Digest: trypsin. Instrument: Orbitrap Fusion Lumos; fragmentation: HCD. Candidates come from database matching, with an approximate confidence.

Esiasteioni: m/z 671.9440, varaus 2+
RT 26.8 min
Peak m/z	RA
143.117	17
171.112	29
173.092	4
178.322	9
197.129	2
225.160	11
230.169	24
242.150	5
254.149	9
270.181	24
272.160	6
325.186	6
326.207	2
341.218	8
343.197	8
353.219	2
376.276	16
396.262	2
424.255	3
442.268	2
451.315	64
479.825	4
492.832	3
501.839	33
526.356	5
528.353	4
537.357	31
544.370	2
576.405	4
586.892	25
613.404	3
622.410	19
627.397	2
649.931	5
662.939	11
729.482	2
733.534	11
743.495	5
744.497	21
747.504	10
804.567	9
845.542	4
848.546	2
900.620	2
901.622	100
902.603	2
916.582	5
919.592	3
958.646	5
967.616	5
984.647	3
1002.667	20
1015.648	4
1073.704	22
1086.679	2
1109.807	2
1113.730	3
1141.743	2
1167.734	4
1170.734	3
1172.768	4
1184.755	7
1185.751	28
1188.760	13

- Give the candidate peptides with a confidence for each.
  VAVATPAK(tmt)K(tmt)
Estimated confidence: 99%

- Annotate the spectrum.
  y1 376.276
y2 733.534
y3 804.567
y4 901.622
y4(2+) 451.315
y5 1002.667
y5(2+) 501.839
y6 1073.704
y6(2+) 537.357
y7 1172.768
y7(2+) 586.892
y8(2+) 622.410
b2 171.112
b3 270.181
b4 341.218
b5 442.268
b8 967.616
y5-H2O(2+) 492.832
y6-H2O(2+) 528.353
y8-H2O(2+) 613.404
b5-H2O 424.255
a2 143.117
prec-H2O(2+) 662.939
int. AT 173.092
int. AVA 242.150
int. VAT-H2O 254.149
int. VAT 272.160
int. AVAT 343.197
int. PAK(tmt) 526.356
intact tag 230.169

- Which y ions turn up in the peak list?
  y1, y2, y3, y4, y5, y6, y7 and y8.

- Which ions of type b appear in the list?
  b2, b3, b4, b5 and b8.